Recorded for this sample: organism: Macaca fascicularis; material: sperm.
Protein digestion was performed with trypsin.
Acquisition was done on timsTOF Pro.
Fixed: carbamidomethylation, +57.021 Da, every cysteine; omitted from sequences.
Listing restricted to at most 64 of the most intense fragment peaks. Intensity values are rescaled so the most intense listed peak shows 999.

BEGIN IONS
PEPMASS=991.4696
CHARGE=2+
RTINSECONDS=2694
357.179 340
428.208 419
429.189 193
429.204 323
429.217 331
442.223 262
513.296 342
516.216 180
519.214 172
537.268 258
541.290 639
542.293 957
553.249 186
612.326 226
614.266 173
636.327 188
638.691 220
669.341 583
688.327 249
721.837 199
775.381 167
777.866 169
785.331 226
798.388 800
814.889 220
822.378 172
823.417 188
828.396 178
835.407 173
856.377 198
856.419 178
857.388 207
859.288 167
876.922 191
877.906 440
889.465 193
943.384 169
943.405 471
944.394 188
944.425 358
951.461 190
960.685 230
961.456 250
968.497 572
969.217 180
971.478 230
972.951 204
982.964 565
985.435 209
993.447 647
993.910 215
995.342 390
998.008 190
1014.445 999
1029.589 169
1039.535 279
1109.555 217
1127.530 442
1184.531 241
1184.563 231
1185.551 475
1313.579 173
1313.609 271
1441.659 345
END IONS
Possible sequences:
1. VQEAIQEGIASATM[Oxidation]FDGAK 99%
Mods: oxidation on M14 | Theoretical neutral mass: 1980.9463 Da | Error: -10.9 ppm | Bonds covered: 12 of 18 | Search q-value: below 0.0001 | Precursor neutral mass: 1980.925 Da
Fragment matches: y5 = 537.268; y7 = 785.331; y8 = 856.377; y9 = 943.405; y10 = 1014.445; y11 = 1127.530; y12 = 1184.563; y13 = 1313.609; y14 = 1441.659; y15 2+ = 777.866; y17 2+ = 877.906; b3 = 357.179; b4 = 428.208; b5 = 541.290; b6 = 669.341; b7 = 798.388; b9 = 968.497; b10 = 1039.535; b9-NH3 = 951.461; b11-NH3 = 1109.555; a5 = 513.296; prec-NH3 2+ = 982.964; int(QEAI) = 442.223; y8 13C = 857.388